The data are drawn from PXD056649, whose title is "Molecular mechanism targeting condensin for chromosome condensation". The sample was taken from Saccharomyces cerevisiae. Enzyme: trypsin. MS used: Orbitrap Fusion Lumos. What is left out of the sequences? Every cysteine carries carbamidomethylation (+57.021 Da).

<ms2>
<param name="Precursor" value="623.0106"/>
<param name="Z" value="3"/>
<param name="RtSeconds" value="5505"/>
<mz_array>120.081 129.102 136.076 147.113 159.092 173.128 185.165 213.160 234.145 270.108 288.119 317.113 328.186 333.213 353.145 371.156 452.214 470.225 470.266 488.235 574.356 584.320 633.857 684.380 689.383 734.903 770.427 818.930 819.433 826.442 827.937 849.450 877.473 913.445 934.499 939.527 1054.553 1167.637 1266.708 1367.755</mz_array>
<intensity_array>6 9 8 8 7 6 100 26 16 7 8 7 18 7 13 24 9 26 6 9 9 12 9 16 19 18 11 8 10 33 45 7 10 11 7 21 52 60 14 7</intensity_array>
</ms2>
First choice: LVDATTVIDIHDLQVSK
Confidence: very high
PTMs: none | Molecular formula: C82H139N21O28 | Share of listed intensity explained: 80% | Backbone bonds with an ion: 15 of 16 | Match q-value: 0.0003 | From protein: Shugoshin (SGO1, Q08490) | Organism: Saccharomyces cerevisiae
Peaks accounted for: y1-H2O (129.102); y1 (147.113); a2 (185.165); b2 (213.160); y2 (234.145); int DAT-H2O (270.108); int DAT (288.119); b3 (328.186); y3 (333.213); y8++ (470.266); y5 (574.356); y10++ (584.320); y11++ (633.857); y12++ (684.380); y6 (689.383); y13++ (734.903); y14++ (770.427); y15-H2O++ (818.930); y15-H2O++ iso1 (819.433); y7 (826.442); y15++ (827.937); y16++ (877.473); y8 (939.527); y9 (1054.553); y10 (1167.637); y11 (1266.708); y12 (1367.755)